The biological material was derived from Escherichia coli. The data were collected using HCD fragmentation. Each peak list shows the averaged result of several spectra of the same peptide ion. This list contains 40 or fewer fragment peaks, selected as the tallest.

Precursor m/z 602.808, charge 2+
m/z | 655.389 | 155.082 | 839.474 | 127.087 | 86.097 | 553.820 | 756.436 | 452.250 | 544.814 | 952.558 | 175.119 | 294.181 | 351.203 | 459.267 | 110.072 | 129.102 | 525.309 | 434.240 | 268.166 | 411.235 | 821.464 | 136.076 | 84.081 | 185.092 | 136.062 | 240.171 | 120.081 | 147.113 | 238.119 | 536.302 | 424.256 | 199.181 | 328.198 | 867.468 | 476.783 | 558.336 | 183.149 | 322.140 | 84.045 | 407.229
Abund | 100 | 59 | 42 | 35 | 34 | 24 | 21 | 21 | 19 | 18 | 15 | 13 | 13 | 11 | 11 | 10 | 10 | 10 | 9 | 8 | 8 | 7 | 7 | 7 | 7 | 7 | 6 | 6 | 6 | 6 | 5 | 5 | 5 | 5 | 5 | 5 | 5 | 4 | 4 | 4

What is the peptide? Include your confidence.
GPLT(+79.97)TPVGGGIR
Estimated probability: 0.95
Other candidates: GPLTT(+79.97)PVGGGIR (confidence 0.05)

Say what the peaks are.
175.119 y1
459.267 y5
558.336 y6
655.389 y7
328.198 y7++
756.436 y8
155.082 b2
268.166 b3
839.474 y9-H3PO4
952.558 y10-H3PO4
476.783 y10-H3PO4++
525.309 y11-H3PO4++
351.203 b4-H3PO4
452.250 b5-H3PO4
127.087 a2
240.171 a3
553.820 precursor-H3PO4++
86.097 L/I immonium

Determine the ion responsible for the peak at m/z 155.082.
What appears at m/z 155.082 is b2, namely the first 2 residues (GP), charge 1+.

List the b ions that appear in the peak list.
b2 and b3.

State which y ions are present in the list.
y1, y5, y6, y7 and y8.

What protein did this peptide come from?
Isocitrate dehydrogenase [NADP] (icd, P08200), residues 101 to 112.